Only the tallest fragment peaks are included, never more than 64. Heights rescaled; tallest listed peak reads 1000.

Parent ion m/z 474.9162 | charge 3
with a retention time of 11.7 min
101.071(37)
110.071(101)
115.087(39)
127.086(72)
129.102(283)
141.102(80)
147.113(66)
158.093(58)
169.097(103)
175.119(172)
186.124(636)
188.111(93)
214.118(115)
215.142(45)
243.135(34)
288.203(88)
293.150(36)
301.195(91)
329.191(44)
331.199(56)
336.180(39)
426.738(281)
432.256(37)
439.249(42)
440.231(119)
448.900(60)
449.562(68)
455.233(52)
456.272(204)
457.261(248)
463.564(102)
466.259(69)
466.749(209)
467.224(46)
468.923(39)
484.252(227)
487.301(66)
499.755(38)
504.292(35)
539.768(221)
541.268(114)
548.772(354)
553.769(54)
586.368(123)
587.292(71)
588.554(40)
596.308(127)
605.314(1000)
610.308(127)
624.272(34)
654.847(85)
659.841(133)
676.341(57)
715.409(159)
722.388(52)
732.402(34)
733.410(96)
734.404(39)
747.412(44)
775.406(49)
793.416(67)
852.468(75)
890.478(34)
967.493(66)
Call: NVLEDHEVRPSK
Confidence: 99%
Mods: none
Chemical formula: C60H99N19O21
Bond coverage: 10 of 11
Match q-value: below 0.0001
Taxon: Akkermansia muciniphila
Precursor neutral mass: 1421.727 Da
Order not shown by the fragments: P10-S11
Interpreted peaks:
605.314: y10++
186.124: a2
548.772: y9++
129.102: y1-H2O
426.738: y7++
484.252: y8++
539.768: y9-H2O++
715.409: y6
596.308: y10-H2O++
586.368: y5
214.118: b2
110.071: imm. H
654.847: y11++
852.468: y7
487.301: y4
967.493: y8
147.113: y1
331.199: y3
243.135: internal-LE

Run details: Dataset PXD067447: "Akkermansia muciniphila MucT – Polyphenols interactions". The sample was obtained from Akkermansia muciniphila ATCC BAA-835. The proteins underwent trypsin digestion. The measurements used Orbitrap Exploris 480 as the mass spectrometer and HCD for fragmentation.